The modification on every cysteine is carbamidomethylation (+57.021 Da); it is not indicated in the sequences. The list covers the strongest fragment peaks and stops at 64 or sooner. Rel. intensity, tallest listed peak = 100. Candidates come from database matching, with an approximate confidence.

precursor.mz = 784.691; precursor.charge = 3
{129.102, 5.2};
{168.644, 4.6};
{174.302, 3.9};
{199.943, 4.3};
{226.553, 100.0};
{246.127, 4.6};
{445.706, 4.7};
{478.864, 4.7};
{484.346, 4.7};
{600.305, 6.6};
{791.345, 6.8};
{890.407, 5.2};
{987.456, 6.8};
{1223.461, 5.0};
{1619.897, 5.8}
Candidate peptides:
#1 HYDFVEVMACLGGCIGGGGQPK: possible
Peak labels:
ion	m/z
y1-18	129.10
b7^2+	445.71
y7	600.31
b6	791.35
b7	890.41
y11	987.46

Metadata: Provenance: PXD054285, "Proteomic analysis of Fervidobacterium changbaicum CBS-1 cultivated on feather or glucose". The sample analysed here came from Fervidobacterium changbaicum. Sample details: strain: CBS-1; genome: CP026721. Enzyme used for proteolysis: trypsin. MS instrument: Orbitrap Exploris 480.